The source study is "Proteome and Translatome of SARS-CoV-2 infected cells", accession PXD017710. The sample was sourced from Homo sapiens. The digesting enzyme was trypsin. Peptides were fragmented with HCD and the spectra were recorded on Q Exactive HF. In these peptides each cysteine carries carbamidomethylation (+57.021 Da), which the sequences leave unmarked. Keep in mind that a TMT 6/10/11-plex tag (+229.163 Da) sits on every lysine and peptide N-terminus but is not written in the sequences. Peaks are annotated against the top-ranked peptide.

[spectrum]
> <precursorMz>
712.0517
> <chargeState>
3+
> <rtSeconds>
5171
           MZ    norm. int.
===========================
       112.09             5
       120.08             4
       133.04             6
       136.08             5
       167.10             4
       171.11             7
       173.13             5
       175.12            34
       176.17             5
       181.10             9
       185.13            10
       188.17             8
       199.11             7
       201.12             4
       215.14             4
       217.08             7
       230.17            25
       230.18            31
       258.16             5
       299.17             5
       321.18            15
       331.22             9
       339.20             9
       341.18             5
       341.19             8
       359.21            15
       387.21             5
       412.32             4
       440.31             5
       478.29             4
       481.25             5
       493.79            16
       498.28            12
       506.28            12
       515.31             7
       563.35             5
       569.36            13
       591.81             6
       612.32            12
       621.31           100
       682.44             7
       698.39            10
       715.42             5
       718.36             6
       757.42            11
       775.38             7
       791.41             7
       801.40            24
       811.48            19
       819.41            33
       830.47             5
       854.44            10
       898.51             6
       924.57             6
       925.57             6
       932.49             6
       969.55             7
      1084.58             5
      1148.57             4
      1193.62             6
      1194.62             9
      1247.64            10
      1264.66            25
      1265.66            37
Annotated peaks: y1 +R 175.12, y2 +R 331.22, y4 +PS 515.31, y4++ 258.16, y6 +SL 715.42, y9++ +ASL 493.79, y14++ 757.42, b1 +E 359.21, b2 +F 506.28, b3 +D 621.31, b4 +P 718.36, b5 +T 819.41, b6 +I 932.49, b8 +TD 1148.57, y4-NH3 498.28, y6-NH3 698.39, y7-NH3 811.48, y8-NH3 898.51, y9-NH3 969.55, y10-NH3 1084.58, b5-H2O 801.40, a2 478.29, a5 791.41, internal PT-CO 171.11, internal SL-CO 173.13, internal PT-H2O 181.10, internal PT 199.11, internal SL 201.12, internal TI 215.14, internal TD 217.08, internal PSR 341.19, imm R-NH3 112.09, imm F 120.08, whole tag 230.17
Peptide matches:
* EFDPTITDASLSLPSRR - 0.99
Calculated monoisotopic mass: 2133.1269 Da; Error: +3.0 ppm; Protein match: Caldesmon (CALD1, Q05682); Position in protein: 120-136; Protein's organism: Homo sapiens; Measured neutral mass: 2133.133 Da; Residues whose order the peaks leave open: T7-D8, A9-L11, S12-L13, P14-S15